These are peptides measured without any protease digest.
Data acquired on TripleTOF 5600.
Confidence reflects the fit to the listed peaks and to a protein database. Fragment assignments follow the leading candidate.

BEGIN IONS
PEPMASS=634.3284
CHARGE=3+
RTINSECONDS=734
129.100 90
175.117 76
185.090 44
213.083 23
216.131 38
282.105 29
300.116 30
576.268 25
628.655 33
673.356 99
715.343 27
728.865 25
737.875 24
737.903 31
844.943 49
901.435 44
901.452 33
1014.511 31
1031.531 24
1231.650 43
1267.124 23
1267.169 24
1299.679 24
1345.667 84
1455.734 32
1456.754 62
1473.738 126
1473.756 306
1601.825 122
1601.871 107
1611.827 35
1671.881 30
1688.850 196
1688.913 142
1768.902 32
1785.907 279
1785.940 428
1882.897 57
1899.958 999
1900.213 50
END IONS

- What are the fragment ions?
  175.117 y1
576.268 y5
1031.531 y8
1231.650 y10
673.356 y11++
1473.756 y12
1601.871 y13
1688.913 y14
844.943 y14++
1785.940 y15
213.083 b2
300.116 b3
1611.827 b14
715.343 y6-NH3
901.435 y7-NH3
1014.511 y8-NH3
1455.734 y12-H2O
1456.754 y12-NH3
728.865 y12-NH3++
1671.881 y14-NH3
1768.902 y15-NH3
282.105 b3-H2O
185.090 a2
628.655 prec-NH3+++

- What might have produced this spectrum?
  DPSKQNSLLWRANTDR (99%)

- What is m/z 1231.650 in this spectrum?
  Assignment for m/z 1231.650: y10, i.e. the last 10 residues (SLLWRANTDR), charge 1+.

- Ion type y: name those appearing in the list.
  y1, y5, y8, y10, y11, y12, y13, y14 and y15.